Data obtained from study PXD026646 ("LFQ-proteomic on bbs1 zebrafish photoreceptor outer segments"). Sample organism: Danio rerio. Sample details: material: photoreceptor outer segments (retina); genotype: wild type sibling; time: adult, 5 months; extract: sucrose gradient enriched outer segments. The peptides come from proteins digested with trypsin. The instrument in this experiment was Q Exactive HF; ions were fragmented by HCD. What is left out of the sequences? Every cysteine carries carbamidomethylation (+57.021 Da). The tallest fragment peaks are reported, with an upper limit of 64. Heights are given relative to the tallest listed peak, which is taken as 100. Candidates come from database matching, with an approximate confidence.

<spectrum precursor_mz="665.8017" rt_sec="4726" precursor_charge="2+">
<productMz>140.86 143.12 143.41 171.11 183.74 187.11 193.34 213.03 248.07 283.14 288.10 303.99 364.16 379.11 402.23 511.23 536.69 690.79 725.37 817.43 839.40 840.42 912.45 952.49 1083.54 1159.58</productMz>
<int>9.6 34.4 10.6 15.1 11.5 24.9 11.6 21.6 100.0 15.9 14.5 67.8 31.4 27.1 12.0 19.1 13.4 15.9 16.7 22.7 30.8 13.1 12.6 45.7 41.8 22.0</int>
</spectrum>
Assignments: [(187.11, "y2-NH3"), (248.07, "b2"), (364.16, "y3"), (379.11, "b3"), (511.23, "y4"), (725.37, "y6"), (839.40, "y7"), (952.49, "y8"), (1083.54, "y9")]
Best candidate: SCMLNTLFCGK
Confidence: 99%
Mods: only the fixed ones
Elemental formula: C55H91N15O17S3
Calculated mass: 1329.5880 Da
Explained intensity: 51%
Bonds covered: 6 of 10
Observed mass: 1329.589 Da
Stretches of unproven order: S1-C2, T6-L7, C9-K11